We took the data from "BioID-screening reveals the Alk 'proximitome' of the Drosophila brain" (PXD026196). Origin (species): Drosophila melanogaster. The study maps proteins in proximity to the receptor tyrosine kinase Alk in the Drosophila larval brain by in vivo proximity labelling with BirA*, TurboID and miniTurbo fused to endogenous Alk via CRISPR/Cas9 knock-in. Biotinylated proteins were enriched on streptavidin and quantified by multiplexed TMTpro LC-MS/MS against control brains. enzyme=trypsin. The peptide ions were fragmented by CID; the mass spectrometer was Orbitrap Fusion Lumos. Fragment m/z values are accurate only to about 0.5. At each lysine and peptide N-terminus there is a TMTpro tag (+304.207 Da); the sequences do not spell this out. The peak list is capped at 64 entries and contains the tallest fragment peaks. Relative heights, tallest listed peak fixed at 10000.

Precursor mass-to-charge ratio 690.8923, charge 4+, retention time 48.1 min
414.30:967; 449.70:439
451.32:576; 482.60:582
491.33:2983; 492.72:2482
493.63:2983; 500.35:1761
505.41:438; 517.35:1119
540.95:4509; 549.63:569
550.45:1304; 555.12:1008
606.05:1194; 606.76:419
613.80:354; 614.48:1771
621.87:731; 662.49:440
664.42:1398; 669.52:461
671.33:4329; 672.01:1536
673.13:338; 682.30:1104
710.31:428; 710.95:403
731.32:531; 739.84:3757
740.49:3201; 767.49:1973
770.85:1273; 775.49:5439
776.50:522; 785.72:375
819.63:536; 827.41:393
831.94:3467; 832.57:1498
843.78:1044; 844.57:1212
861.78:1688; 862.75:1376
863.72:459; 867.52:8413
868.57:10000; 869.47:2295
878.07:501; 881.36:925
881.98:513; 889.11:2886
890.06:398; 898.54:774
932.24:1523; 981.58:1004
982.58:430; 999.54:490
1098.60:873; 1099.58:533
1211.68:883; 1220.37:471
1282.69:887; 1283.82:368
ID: TSGNYATVIAHNQDTKK, 0.99
PTMs: only the fixed ones | Chemical formula: C102[13C]21H201N27[15N]6O37 | Precursor error: +0.5 ppm | Cleavages seen: 11 of 16
Ions assigned: y1+ = 451.32 | b8-H2O++ = 540.95 | b3+ = 550.45 | y5++ = 614.48 | b4+ = 664.42 | b12++ = 767.49 | y8++ = 775.49 | b5+ = 827.41 | b14++ = 889.11 | b6+ = 898.54 | y11++ = 932.24 | b7-H2O+ = 981.58 | b7+ = 999.54 | b8+ = 1098.60 | b8+ iso1 = 1099.58 | b9+ = 1211.68 | b10+ = 1282.69 | b10+ iso1 = 1283.82